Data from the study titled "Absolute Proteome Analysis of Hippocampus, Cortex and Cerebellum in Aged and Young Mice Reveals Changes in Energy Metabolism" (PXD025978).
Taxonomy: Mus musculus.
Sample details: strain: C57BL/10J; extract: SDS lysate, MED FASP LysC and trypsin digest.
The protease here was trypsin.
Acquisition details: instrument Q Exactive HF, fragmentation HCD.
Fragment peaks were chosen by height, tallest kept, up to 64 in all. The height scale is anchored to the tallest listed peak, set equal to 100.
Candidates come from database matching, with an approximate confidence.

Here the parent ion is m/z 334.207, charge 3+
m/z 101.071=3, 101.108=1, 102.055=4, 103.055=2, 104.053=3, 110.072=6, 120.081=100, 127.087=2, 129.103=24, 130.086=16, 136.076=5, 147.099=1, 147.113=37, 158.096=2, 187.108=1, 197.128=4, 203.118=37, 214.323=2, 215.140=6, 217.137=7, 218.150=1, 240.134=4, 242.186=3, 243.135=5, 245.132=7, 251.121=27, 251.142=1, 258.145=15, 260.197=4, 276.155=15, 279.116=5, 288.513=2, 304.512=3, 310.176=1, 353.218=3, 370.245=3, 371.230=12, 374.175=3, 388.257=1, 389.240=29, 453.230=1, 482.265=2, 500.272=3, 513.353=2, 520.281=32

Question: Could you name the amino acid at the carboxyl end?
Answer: Lysine [K].

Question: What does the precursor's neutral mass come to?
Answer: It is 999.599 Da, since (m/z − 1.00728) × 3 gives that value.

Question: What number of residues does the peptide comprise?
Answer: A total of 8 residues.

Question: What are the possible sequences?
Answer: KLEELQLK - confident

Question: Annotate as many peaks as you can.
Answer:
y_1 147.11
y_2 260.20
y_3 388.26
b_2 242.19
b_3 371.23
b_4 500.27
y_1-H2O 129.10
y_1-NH3 130.09
y_3-H2O 370.25
b_3-H2O 353.22
b_4-H2O 482.27
a_1 101.11
immonium Q 101.07
immonium E 102.06

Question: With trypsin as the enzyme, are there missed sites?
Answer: Total missed: 1 (after K1).